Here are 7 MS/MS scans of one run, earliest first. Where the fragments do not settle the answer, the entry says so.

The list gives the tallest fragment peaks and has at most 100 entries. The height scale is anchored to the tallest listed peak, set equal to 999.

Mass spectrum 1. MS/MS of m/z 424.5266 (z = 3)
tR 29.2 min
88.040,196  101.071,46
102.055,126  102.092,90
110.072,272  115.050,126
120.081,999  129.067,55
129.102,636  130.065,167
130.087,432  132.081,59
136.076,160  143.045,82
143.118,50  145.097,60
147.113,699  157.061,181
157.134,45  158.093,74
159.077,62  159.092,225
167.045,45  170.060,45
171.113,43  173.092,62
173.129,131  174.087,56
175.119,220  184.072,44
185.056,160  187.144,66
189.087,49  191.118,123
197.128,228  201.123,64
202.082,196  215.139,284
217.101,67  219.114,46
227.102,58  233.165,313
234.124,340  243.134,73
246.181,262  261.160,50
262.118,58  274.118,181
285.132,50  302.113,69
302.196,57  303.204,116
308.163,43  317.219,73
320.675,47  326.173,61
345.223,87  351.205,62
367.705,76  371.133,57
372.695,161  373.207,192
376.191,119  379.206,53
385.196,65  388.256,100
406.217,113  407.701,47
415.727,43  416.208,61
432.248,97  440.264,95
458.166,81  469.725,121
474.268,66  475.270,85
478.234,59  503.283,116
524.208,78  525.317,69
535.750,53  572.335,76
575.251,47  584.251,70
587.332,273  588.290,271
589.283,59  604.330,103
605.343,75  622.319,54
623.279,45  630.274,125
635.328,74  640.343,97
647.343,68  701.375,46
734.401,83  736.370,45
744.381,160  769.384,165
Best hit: SNDWEDHAAVK (very high, 99%)
Ion assignments:
| m/z | ion |
|---|---|
| 147.113 | y1 |
| 246.181 | y2 |
| 317.219 | y3 |
| 388.256 | y4 |
| 525.317 | y5 |
| 640.343 | y6 |
| 320.675 | y6(2+) |
| 769.384 | y7 |
| 385.196 | y7(2+) |
| 478.234 | y8(2+) |
| 535.750 | y9(2+) |
| 202.082 | b2 |
| 129.102 | y1-18 |
| 130.087 | y1-17 |
| 376.191 | y7-18(2+) |
| 469.725 | y8-17(2+) |
| 184.072 | b2-18 |
| 185.056 | b2-17 |
| 174.087 | a2 |
| 379.206 | int HAAV |
| 88.040 | D immonium |
| 102.055 | E immonium |
| 110.072 | H immonium |
| 159.092 | W immonium |

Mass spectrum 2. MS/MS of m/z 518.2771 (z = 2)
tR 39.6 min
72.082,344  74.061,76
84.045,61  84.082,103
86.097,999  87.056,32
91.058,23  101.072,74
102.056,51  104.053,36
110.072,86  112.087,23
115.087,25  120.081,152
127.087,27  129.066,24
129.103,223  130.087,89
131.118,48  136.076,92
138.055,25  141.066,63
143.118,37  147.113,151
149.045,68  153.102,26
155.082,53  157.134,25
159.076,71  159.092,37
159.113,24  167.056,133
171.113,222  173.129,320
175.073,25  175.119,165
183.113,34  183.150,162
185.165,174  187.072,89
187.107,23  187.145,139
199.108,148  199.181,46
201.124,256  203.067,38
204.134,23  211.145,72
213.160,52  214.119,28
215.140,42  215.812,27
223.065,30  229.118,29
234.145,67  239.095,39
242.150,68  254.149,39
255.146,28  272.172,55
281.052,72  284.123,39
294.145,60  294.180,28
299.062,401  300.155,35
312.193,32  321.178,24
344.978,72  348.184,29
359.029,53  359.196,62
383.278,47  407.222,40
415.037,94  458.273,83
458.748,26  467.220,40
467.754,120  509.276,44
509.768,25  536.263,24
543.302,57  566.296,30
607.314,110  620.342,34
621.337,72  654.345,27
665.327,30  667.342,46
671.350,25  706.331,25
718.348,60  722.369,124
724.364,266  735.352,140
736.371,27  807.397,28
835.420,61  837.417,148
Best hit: TPLGTVYQ(+0.98)R (high, 90%)
Ion assignments:
| m/z | ion |
|---|---|
| 175.119 | y1 |
| 566.296 | y4 |
| 667.342 | y5 |
| 724.364 | y6 |
| 467.754 | y8(2+) |
| 199.108 | b2 |
| 312.193 | b3 |
| 458.748 | y8-18(2+) |
| 294.180 | b3-18 |
| 74.061 | a1 |
| 171.113 | a2 |
| 509.276 | parent-18(2+) |
| 509.768 | parent-17(2+) |
| 72.082 | V immonium |
| 86.097 | L/I immonium |
| 112.087 | R-17 immonium |
| 136.076 | Y immonium |

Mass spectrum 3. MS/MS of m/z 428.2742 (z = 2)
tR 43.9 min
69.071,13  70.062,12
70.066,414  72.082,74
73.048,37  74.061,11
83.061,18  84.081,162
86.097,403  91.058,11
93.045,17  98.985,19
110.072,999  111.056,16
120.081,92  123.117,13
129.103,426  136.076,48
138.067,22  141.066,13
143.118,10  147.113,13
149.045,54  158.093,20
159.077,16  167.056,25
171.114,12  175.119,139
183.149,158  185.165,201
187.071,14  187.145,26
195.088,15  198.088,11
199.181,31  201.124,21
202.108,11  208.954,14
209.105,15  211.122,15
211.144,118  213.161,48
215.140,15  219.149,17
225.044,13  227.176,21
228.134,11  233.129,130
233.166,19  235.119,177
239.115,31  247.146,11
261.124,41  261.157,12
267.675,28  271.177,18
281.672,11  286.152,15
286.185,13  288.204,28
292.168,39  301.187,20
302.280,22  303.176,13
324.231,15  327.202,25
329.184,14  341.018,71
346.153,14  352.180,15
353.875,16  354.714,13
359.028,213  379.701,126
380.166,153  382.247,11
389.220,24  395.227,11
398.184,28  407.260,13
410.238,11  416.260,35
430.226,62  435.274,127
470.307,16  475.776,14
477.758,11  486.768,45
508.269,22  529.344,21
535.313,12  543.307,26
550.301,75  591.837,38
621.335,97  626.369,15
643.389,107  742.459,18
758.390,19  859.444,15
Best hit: IVNLIQR (high, 85%)
Ion assignments:
| m/z | ion |
|---|---|
| 175.119 | y1 |
| 303.176 | y2 |
| 416.260 | y3 |
| 529.344 | y4 |
| 643.389 | y5 |
| 742.459 | y6 |
| 213.161 | b2 |
| 327.202 | b3 |
| 158.093 | y1-17 |
| 286.152 | y2-17 |
| 626.369 | y5-17 |
| 185.165 | a2 |
| 72.082 | V immonium |
| 86.097 | L/I immonium |

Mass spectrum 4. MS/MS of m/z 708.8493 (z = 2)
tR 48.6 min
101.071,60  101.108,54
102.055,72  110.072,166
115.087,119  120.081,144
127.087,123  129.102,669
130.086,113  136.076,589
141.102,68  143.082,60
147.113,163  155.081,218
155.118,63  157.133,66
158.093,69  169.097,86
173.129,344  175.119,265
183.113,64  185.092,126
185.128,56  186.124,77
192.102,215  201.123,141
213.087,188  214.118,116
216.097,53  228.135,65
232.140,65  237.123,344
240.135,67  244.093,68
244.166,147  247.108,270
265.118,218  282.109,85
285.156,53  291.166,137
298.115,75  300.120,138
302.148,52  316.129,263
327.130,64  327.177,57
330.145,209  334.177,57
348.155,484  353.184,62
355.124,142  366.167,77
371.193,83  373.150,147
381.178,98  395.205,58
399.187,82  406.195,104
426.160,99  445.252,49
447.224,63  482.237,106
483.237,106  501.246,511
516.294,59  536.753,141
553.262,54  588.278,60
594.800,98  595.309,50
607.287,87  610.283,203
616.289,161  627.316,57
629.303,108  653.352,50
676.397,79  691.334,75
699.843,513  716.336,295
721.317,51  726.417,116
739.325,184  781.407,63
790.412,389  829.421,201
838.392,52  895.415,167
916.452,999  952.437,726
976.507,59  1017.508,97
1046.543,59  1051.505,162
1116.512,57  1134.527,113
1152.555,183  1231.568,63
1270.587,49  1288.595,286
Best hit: KGPW(+31.99)SLSFSYGR (high, 90%)
Ion assignments:
| m/z | ion |
|---|---|
| 175.119 | y1 |
| 232.140 | y2 |
| 395.205 | y3 |
| 482.237 | y4 |
| 629.303 | y5 |
| 716.336 | y6 |
| 829.421 | y7 |
| 916.452 | y8 |
| 1134.527 | y9 |
| 1231.568 | y10 |
| 616.289 | y10(2+) |
| 1288.595 | y11 |
| 186.124 | b2 |
| 501.246 | b4 |
| 588.278 | b5 |
| 158.093 | y1-17 |
| 1116.512 | y9-18 |
| 607.287 | y10-18(2+) |
| 1270.587 | y11-18 |
| 169.097 | b2-17 |
| 483.237 | b4-18 |
| 101.108 | a1 |
| 699.843 | parent-18(2+) |
| 373.150 | int GPW(+31.99) |
| 120.081 | F immonium |
| 136.076 | Y immonium |

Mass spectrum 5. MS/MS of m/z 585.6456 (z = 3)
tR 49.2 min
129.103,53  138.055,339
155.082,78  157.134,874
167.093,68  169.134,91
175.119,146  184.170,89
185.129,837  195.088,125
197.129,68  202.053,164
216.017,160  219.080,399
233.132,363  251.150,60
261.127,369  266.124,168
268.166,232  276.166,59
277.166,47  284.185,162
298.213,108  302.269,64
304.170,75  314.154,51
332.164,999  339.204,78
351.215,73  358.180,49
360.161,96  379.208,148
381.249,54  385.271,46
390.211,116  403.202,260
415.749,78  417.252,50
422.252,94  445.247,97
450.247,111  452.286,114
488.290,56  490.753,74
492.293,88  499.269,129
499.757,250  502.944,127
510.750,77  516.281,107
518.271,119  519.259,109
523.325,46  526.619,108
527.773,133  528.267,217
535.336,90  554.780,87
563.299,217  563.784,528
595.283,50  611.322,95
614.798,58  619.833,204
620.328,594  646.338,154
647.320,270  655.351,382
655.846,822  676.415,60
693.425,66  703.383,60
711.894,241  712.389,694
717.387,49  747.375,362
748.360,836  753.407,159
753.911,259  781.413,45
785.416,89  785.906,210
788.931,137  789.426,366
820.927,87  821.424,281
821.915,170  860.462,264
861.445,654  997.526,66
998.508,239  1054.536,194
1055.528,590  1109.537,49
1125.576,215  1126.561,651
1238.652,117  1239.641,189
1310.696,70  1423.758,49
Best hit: IAM(+15.99)LAIAGHLTQ(+0.98)QNTR (moderate, 75%); or IAM(+15.99)LAIAGHLTQQ(+0.98)NTR (very low, 20%)
Ion assignments (first sequence):
| m/z | ion |
|---|---|
| 175.119 | y1 |
| 276.166 | y2 |
| 390.211 | y3 |
| 518.271 | y4 |
| 647.320 | y5 |
| 748.360 | y6 |
| 861.445 | y7 |
| 998.508 | y8 |
| 499.757 | y8(2+) |
| 1055.528 | y9 |
| 528.267 | y9(2+) |
| 1126.561 | y10 |
| 563.784 | y10(2+) |
| 1239.641 | y11 |
| 620.328 | y11(2+) |
| 1310.696 | y12 |
| 655.846 | y12(2+) |
| 1423.758 | y13 |
| 712.389 | y13(2+) |
| 785.906 | y14(2+) |
| 821.424 | y15(2+) |
| 185.129 | b2 |
| 332.164 | b3 |
| 445.247 | b4 |
| 516.281 | b5 |
| 490.753 | y8-18(2+) |
| 519.259 | y9-18(2+) |
| 1109.537 | y10-17 |
| 554.780 | y10-18(2+) |
| 611.322 | y11-18(2+) |
| 703.383 | y13-18(2+) |
| 753.911 | y14-64(2+) |
| 789.426 | y15-64(2+) |
| 268.166 | b3-64 |
| 314.154 | b3-18 |
| 381.249 | b4-64 |
| 452.286 | b5-64 |
| 157.134 | a2 |
| 304.170 | a3 |
| 417.252 | a4 |
| 488.290 | a5 |
| 167.093 | int GH-28 |
| 195.088 | int GH |
| 219.080 | int AM(+15.99) |
| 233.132 | int M(+15.99)L-28 |
| 251.150 | int HL |
| 261.127 | int M(+15.99)L |
| 266.124 | int AGH |
| 298.213 | int LAI |
| 379.208 | int IAGH |
| 403.202 | int AM(+15.99)LA |

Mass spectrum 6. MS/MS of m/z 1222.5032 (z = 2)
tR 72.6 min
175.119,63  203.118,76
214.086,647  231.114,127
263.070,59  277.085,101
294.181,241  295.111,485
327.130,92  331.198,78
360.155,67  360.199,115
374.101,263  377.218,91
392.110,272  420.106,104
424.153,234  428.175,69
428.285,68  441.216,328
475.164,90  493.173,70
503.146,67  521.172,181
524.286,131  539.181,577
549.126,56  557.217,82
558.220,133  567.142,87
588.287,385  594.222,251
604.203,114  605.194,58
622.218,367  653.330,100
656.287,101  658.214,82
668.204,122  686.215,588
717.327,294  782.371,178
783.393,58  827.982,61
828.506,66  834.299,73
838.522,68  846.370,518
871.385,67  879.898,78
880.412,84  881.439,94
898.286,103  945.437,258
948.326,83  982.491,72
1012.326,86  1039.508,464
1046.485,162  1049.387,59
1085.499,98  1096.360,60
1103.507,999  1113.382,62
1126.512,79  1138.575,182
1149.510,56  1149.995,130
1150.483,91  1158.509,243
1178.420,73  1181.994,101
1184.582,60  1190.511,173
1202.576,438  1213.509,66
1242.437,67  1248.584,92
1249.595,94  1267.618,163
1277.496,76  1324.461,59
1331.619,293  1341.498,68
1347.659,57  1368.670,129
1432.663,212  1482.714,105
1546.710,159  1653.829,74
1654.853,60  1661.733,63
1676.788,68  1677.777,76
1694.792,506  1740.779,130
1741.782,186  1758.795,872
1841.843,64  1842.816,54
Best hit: FMEDM(+31.99)PDNTEVGTVEEFM(+15.99)FK (moderate, 65%); or FM(+31.99)EDMPDNTEVGTVEEFM(+15.99)FK (very low, 25%)
Ion assignments (first sequence):
| m/z | ion |
|---|---|
| 294.181 | y2 |
| 441.216 | y3 |
| 588.287 | y4 |
| 717.327 | y5 |
| 846.370 | y6 |
| 945.437 | y7 |
| 1046.485 | y8 |
| 1103.507 | y9 |
| 1202.576 | y10 |
| 1331.619 | y11 |
| 1432.663 | y12 |
| 1546.710 | y13 |
| 1661.733 | y14 |
| 1758.795 | y15 |
| 879.898 | y15(2+) |
| 686.215 | b5 |
| 1113.382 | b9 |
| 1242.437 | b10 |
| 1341.498 | b11 |
| 377.218 | y3-64 |
| 524.286 | y4-64 |
| 653.330 | y5-64 |
| 782.371 | y6-64 |
| 881.439 | y7-64 |
| 982.491 | y8-64 |
| 1039.508 | y9-64 |
| 1085.499 | y9-18 |
| 1138.575 | y10-64 |
| 1267.618 | y11-64 |
| 1368.670 | y12-64 |
| 1482.714 | y13-64 |
| 1694.792 | y15-64 |
| 1740.779 | y15-18 |
| 871.385 | y15-17(2+) |
| 668.204 | b5-18 |
| 1096.360 | b9-17 |
| 1324.461 | b11-17 |
| 295.111 | int FM(+15.99) |
| 327.130 | int PDN |
| 424.153 | int EFM(+15.99) |
| 428.175 | int PDNT |
| 557.217 | int PDNTE |
| 656.287 | int PDNTEV |
| 1741.782 | y15-18+i |

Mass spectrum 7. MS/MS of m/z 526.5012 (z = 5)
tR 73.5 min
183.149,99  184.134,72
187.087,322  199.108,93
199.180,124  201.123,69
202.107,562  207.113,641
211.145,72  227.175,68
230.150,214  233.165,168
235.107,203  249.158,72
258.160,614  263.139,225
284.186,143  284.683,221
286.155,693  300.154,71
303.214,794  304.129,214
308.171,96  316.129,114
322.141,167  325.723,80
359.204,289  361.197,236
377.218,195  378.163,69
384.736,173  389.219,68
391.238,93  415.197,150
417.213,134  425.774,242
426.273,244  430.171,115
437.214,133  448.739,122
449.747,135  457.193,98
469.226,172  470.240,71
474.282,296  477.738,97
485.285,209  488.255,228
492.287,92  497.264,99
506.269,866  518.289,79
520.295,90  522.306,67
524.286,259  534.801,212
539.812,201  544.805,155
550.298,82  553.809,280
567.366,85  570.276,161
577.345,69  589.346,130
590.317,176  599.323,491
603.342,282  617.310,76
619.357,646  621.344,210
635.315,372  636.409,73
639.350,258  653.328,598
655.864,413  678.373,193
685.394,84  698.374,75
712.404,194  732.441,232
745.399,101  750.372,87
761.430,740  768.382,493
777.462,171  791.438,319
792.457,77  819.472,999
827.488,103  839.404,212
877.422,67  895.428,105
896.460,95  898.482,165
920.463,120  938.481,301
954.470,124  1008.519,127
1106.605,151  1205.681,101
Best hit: TPEEIKPTPIVIIEGLHPFVDKR (very high, 99%)
Ion assignments:
| m/z | ion |
|---|---|
| 303.214 | y2 |
| 761.430 | y6 |
| 898.482 | y7 |
| 449.747 | y7(2+) |
| 534.801 | y9(2+) |
| 599.323 | y10(2+) |
| 655.864 | y11(2+) |
| 712.404 | y12(2+) |
| 199.108 | b2 |
| 457.193 | b4 |
| 570.276 | b5 |
| 698.374 | b6 |
| 448.739 | b8(2+) |
| 497.264 | b9(2+) |
| 1106.605 | b10 |
| 553.809 | b10(2+) |
| 1205.681 | b11 |
| 603.342 | b11(2+) |
| 590.317 | y10-18(2+) |
| 488.255 | b9-18(2+) |
| 544.805 | b10-18(2+) |
| 300.154 | a3 |
| 308.171 | int GLH |
| 437.214 | int EGLH |
| 469.226 | int PEEI |

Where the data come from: Organism(s): Ectocarpus siliculosus. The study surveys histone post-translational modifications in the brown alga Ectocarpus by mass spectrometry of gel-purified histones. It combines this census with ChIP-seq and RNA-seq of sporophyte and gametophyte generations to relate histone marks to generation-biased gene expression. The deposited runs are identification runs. Sample conditions: strain: Ec32; material: histones from isolated nuclei; extract: acid-extracted histones, SDS-PAGE gel band, protease digest. Cleavage enzyme: trypsin. MS2 spectra: HCD, acquired on Q Exactive HF-X.